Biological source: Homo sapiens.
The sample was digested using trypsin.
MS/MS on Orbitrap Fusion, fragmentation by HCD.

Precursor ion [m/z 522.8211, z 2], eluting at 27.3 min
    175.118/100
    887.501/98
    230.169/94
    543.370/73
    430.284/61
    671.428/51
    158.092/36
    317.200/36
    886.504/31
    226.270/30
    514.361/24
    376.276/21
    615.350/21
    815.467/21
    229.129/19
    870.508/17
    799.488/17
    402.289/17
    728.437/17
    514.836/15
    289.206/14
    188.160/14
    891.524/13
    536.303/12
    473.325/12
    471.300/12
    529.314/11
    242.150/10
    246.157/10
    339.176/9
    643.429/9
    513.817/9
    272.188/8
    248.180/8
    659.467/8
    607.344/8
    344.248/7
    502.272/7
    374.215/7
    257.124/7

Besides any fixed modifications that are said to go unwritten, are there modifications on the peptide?
Yes, the peptide has a TMT 6/10/11-plex tag on the N-terminus.

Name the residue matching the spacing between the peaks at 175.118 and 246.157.
The gap amounts to 71.039; the matching residue is alanine (A) at residue mass 71.037.

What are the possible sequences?
(+229.16)-SILQQAR
Estimated confidence: 99%

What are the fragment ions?
y1 175.118, cleaved tag 230.169, b3 543.370, b2 430.284, b4 671.428, y1-NH3 158.092, b1 317.200, y5 615.350, y2-NH3 229.129, b6 870.508, b5 799.488, a2 402.289, y6 728.437, a1 289.206, int LQ 242.150, y2 246.157, a4 643.429, prec-H2O 2+ 513.817, y4 502.272, y3 374.215, int QQ 257.124

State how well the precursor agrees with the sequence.
Compared with the calculated m/z (522.8218), the error amounts to -1.3 ppm.

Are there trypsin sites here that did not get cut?
There are none.

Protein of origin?
Homeobox protein cut-like 1 (CUX1, P39880), residues 708 to 714.

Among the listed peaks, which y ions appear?
y1, y2, y3, y4, y5 and y6.